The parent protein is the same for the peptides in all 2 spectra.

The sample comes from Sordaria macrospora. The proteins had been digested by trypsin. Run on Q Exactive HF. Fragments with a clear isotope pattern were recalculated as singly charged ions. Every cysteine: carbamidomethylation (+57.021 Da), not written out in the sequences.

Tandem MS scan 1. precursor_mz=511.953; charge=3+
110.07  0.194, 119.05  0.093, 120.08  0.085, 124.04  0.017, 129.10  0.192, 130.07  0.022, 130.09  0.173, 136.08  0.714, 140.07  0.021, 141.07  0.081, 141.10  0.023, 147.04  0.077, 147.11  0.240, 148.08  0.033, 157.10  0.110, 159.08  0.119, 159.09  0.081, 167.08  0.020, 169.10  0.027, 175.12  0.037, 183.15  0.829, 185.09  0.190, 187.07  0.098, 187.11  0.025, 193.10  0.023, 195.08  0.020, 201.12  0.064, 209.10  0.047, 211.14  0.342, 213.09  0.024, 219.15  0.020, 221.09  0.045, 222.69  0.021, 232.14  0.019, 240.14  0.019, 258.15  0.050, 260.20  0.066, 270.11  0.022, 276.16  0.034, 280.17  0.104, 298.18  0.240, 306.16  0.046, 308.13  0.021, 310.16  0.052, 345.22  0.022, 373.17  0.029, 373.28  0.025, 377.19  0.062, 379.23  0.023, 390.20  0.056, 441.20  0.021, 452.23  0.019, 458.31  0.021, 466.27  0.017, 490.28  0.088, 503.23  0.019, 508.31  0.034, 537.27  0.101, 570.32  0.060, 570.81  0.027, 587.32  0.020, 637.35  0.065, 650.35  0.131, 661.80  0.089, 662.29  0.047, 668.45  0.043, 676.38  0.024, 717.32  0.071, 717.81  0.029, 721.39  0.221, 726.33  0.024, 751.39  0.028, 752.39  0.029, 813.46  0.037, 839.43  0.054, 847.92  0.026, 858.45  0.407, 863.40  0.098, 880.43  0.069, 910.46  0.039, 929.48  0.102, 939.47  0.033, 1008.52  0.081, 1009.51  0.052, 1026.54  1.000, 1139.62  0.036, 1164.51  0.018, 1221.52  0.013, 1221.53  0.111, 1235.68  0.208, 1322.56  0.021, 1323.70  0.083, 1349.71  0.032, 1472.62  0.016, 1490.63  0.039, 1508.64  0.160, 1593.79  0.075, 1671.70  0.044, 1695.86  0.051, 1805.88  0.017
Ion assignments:
* 1026.54 = y9
* 183.15 = a2
* 858.45 = y7
* 211.14 = b2
* 298.18 = b3
* 147.11 = y1
* 721.39 = y6
* 110.07 = immonium H
* 129.10 = y1-H2O
* 185.09 = int. SP
* 130.09 = y1-NH3
* 650.35 = y5
* 157.10 = int. SP-CO
* 280.17 = b3-H2O
* 929.48 = y8
* 537.27 = y4
* 490.28 = int. PAHAL
* 120.08 = immonium F
* 1323.70 = y12
* 1008.52 = y9-H2O
* 637.35 = int. PAHALF
* 201.12 = int. LS
* 377.19 = int. PAHA
* 570.32 = y10²⁺
* 390.20 = y3
* 1009.51 = y9-NH3
* 258.15 = y2-H2O
* 209.10 = int. AH
* 306.16 = int. PAH
* 813.46 = b8
* 1139.62 = y10
* 508.31 = b5
* 276.16 = y2
* 373.17 = y3-NH3
* 169.10 = int. PA
* 379.23 = int. PLPA
* 141.10 = int. PA-CO
* 130.07 = y2-NH3²⁺
* 167.08 = int. SP-H2O
Best candidate: PLSPLPAHALFNEK (99%)

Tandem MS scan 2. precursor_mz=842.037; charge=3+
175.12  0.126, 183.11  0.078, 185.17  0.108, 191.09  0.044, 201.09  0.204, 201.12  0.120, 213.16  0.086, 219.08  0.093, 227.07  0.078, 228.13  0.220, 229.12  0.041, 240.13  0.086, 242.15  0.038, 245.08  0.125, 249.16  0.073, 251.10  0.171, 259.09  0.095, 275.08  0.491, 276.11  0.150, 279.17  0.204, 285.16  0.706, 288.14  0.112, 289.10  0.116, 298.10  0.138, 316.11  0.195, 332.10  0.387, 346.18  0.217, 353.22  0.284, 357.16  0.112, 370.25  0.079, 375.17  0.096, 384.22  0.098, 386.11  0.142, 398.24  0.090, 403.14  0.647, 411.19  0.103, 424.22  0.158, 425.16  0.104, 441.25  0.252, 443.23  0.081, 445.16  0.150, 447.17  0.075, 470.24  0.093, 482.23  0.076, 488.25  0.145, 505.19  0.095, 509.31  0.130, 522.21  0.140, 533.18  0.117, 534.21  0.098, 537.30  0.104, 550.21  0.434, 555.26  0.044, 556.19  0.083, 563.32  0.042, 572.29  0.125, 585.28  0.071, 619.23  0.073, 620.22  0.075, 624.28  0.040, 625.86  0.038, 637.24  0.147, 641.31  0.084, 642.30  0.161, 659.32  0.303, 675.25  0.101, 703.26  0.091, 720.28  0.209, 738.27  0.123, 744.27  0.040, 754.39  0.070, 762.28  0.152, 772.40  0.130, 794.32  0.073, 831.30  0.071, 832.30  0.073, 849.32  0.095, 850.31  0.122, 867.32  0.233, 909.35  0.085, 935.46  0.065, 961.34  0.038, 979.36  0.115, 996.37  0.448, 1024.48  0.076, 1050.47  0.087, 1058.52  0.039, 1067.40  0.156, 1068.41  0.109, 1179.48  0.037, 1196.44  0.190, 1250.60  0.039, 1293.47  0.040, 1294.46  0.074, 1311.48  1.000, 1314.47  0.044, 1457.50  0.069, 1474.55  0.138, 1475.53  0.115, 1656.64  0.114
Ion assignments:
* 1311.48 = b12
* 285.16 = int. LNG
* 403.14 = b4
* 275.08 = b2
* 996.37 = b9
* 550.21 = b5
* 332.10 = b3
* 867.32 = b8
* 228.13 = int. LN
* 720.28 = b7-H2O
* 279.17 = y2
* 201.09 = int. EA
* 316.11 = int. AED
* 1196.44 = b11
* 1067.40 = b10
* 445.16 = int. EAED
* 637.24 = b6
* 386.11 = b4-NH3
* 522.21 = a5
* 1474.55 = b13
* 298.10 = int. AED-H2O
* 245.08 = int. ED
* 850.31 = b8-NH3
* 201.12 = int. LS
* 533.18 = b5-NH3
* 289.10 = int. CGA
* 979.36 = b9-NH3
* 1656.64 = b15-H2O
* 288.14 = int. MGV
* 185.17 = int. VL-CO
* 384.22 = int. GVLN
* 375.17 = int. SMGV
* 849.32 = b8-H2O
* 259.09 = int. EE
* 219.08 = int. SM
* 398.24 = int. LNGL
* 213.16 = int. VL
* 183.11 = int. LS-H2O
* 227.07 = int. ED-H2O
* 447.17 = int. STEE
* 620.22 = b6-NH3
* 1294.46 = b12-NH3
* 619.23 = b6-H2O
* 1457.50 = b13-NH3
* 191.09 = int. SM-CO
* 563.32 = y5
* 1293.47 = b12-H2O
Best candidate: NCGAFSTEEAEDYLSMGVLNGLF (99%)

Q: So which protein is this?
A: ATP citrate synthase (acl1, A0A8S8ZNB4).

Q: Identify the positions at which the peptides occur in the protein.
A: PLSPLPAHALFNEK (43-56), NCGAFSTEEAEDYLSMGVLNGLF (599-621).

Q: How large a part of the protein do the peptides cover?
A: That is 37 of 674 residues, so 5%.